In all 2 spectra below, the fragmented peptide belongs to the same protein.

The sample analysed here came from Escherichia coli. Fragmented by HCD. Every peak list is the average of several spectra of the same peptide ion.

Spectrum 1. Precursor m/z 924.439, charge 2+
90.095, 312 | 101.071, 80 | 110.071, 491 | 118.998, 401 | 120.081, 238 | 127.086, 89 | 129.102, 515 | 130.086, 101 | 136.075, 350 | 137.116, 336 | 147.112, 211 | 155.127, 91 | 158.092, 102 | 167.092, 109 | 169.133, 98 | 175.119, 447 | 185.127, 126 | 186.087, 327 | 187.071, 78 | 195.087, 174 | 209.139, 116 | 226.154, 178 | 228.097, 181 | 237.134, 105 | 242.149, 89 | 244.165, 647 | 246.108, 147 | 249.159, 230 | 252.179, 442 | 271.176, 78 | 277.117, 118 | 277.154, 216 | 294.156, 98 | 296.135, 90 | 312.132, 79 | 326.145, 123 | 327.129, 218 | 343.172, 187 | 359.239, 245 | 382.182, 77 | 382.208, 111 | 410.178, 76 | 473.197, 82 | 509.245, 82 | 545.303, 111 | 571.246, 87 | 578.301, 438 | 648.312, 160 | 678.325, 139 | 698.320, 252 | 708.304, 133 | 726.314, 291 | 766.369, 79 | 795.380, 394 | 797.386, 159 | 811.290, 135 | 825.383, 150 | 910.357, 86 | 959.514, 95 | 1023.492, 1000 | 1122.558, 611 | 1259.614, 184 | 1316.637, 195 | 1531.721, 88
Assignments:
y9 1023.492
y10 1122.558
imm H 110.071
y1 175.119
y7 795.380
internal AGG 186.087
b9 726.314
a9 698.320
y3 359.239
imm F 120.081
y12 1316.637
y11 1259.614
b3-H2O 228.097
internal GH 195.087
y6 648.312
a10 797.386
b10 825.383
b3 246.108
b9-H2O 708.304
internal AI 185.127
internal EF 277.117
internal HV-CO 209.139
y5 545.303
internal GH-CO 167.092
internal HV 237.134
y1-NH3 158.092
internal GHV 294.156
internal TGH 296.135
y15 1531.721
b8-H2O 571.246
y15 2+ 766.369
y2-NH3 271.176
internal GE 187.071
Call: TGSAGGTGHVVEFCGEAIR
ID confidence: 99%

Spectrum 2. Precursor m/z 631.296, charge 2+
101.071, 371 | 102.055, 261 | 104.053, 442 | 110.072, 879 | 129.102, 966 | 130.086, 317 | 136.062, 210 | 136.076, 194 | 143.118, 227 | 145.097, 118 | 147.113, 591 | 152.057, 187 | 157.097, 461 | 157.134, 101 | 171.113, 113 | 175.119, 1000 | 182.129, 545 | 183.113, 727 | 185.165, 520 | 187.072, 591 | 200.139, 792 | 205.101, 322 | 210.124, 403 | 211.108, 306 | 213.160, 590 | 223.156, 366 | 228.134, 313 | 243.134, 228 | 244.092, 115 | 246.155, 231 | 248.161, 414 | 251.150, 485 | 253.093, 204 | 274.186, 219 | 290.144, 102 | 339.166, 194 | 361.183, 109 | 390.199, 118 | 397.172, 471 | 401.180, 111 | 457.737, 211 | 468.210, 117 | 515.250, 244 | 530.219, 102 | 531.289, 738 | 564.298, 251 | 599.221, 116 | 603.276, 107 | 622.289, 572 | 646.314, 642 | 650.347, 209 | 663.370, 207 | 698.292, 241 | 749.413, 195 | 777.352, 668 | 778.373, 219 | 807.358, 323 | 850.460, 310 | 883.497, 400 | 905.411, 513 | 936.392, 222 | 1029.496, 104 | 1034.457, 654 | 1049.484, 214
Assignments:
y1-H2O 129.102
imm H 110.072
y1 147.113
prec-H2O 2+ 622.289
imm M 104.053
y2 248.161
imm Q 101.071
a2 205.101
y1-NH3 130.086
y5 564.298
y9 2+ 515.250
b6 698.292
y8 2+ 457.737
y6 663.370
b5 599.221
y9 1029.496
Call: TMDHNVSTQTK
ID confidence: 99%

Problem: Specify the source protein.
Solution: 3-isopropylmalate dehydratase large subunit (leuC, P0A6A6).

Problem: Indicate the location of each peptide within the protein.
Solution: TMDHNVSTQTK (60-70), TGSAGGTGHVVEFCGEAIR (191-209).

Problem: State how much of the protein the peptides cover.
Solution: 30 out of 466 residues (6%).